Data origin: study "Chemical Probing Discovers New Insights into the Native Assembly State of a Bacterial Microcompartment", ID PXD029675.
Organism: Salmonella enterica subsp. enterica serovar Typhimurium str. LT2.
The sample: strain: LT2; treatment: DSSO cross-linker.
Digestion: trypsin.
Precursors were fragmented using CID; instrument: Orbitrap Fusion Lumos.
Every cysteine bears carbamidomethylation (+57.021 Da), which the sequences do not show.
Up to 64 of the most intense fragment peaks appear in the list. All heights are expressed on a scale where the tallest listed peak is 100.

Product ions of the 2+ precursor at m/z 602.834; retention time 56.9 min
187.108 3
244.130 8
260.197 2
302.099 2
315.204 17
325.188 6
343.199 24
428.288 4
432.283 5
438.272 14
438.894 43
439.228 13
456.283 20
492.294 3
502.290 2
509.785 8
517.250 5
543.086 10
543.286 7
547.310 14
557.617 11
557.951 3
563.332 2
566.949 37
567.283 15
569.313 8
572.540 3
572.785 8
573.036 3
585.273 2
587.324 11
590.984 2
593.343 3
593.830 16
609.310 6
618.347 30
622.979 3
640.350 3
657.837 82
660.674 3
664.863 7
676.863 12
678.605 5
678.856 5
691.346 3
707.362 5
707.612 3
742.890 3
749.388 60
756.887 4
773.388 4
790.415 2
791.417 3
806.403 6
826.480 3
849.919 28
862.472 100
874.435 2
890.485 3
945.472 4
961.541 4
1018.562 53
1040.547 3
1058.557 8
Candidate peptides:
  SVGVLMADTALK [99%]
Chemical formula: C52H93N13O17S | Bonds covered: 10 of 11 | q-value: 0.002 | Observed mass: 1203.653 Da | Order taken from the database: S1-V2
Matched peaks: [(260.197, "y2"), (432.283, "y4"), (547.310, "y5"), (618.347, "y6"), (749.388, "y7"), (862.472, "y8"), (961.541, "y9"), (1018.562, "y10"), (509.785, "y10(2+)"), (187.108, "b2"), (244.130, "b3"), (343.199, "b4"), (456.283, "b5"), (587.324, "b6"), (773.388, "b8"), (874.435, "b9"), (945.472, "b10"), (1058.557, "b11"), (325.188, "b4-H2O"), (438.272, "b5-H2O"), (569.313, "b6-H2O"), (640.350, "b7-H2O"), (1040.547, "b11-H2O"), (315.204, "a4"), (428.288, "a5"), (593.830, "parent-H2O(2+)")]